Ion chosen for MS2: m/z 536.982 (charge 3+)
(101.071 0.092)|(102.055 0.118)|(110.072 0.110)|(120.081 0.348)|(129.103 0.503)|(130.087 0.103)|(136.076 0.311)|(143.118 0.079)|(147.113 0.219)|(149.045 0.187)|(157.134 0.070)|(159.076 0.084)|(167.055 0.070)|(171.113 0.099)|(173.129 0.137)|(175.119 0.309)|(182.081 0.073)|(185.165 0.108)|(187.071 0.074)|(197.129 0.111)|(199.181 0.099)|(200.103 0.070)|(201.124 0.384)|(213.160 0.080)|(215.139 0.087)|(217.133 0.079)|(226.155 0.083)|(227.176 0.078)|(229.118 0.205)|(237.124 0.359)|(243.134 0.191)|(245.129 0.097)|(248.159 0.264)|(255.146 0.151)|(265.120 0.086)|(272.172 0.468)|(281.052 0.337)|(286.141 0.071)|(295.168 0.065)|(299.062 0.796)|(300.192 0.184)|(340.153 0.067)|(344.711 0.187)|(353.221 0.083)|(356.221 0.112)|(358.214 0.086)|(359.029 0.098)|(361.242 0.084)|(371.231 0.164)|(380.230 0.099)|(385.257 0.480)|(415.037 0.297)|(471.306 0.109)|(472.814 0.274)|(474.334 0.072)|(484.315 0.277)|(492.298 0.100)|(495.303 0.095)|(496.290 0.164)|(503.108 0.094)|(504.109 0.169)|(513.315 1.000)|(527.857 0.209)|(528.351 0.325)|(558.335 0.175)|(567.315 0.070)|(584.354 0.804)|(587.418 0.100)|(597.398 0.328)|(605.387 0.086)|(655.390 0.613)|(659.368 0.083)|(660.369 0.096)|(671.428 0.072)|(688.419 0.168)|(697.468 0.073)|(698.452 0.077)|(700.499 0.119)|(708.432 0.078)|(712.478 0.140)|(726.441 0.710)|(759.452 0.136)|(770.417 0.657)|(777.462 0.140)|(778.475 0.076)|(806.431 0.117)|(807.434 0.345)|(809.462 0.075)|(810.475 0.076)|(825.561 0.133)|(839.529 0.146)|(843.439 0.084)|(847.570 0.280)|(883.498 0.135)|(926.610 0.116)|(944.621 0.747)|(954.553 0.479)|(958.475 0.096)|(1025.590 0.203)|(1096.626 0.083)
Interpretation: KLEILELDAAQLPR [very strong]
Formula: C72H125N19O22
Calculated monoisotopic mass: 1607.9247 Da
Bond coverage: 11 of 13
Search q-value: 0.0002
From protein: Probable D-methionine-binding lipoprotein MetQ (metQ, Q9KTJ7)
Taxon: Vibrio cholerae
Annotated peaks: 175.119: y1 | 272.172: y2 | 385.257: y3 | 513.315: y4 | 584.354: y5 | 655.390: y6 | 770.417: y7 | 883.498: y8 | 371.231: b3 | 484.315: b4 | 597.398: b5 | 726.441: b6 | 839.529: b7 | 954.553: b8 | 1025.590: b9 | 1096.626: b10 | 255.146: y2-NH3 | 495.303: y4-H2O | 496.290: y4-NH3 | 353.221: b3-H2O | 708.432: b6-H2O | 356.221: internal-LEI | 101.071: immonium Q | 102.055: immonium E
Apparently also in the isolation window: KPFLLILTK, charge 2, m/z 536.86; its peaks: 147.113: y1 | 226.155: b2 | 248.159: y2 | 587.418: y5 | 700.499: y6 | 712.478: b6 | 825.561: b7 | 847.570: y7 | 926.610: b8 | 944.621: y8

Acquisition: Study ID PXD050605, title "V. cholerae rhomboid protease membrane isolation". Sample organism: Vibrio cholerae O1 biovar El Tor str. N16961. Cells lysed by French Press, membranes pelleted by ultracentrifugation, SDS-PAGE gel cut into 10 bands, in-gel trypsin digestion, nanoLC-MS/MS on Orbitrap Fusion Lumos, data-dependent acquisition. Conditions of this sample: strain: N16961; material: membrane fraction; fraction: gel band 10. Digestion of the proteins employed trypsin. The experiment used Orbitrap Fusion Lumos as its mass spectrometer.